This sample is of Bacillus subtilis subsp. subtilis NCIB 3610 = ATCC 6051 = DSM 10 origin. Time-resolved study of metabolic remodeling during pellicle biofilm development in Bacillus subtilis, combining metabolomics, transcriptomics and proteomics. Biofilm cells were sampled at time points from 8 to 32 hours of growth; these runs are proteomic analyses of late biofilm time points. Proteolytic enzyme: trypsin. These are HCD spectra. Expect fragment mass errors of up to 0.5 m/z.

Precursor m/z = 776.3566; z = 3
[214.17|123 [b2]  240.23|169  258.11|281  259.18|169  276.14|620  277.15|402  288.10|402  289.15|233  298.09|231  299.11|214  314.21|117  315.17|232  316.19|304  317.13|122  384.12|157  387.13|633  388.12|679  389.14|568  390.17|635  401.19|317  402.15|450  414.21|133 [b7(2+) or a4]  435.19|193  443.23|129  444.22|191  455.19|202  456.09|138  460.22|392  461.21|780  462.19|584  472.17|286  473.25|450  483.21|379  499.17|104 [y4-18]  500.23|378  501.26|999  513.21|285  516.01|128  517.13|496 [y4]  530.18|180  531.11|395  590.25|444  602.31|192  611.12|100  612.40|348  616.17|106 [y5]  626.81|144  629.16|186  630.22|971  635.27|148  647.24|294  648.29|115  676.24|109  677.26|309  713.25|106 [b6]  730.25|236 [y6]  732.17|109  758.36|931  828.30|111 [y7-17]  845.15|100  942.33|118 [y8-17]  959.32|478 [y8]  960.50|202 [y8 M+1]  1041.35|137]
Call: NVNNRDNVDNNVNDNVNNNR
Confidence in the match: 99%
Could also be: none in contention
PTMs: none; Chemical formula: C88H143N37O38; Calculated mass: 2326.0395 Da; Error: +3.6 ppm; Share of listed intensity explained: 11%; Protein match: Probable spore germination lipoprotein YhcN (yhcN, P54598); Position in protein: 51-70; Protein's organism: Bacillus subtilis; Order taken from the database: N1-V2, N3-D6, N7-V12, N13-D14, N17-R20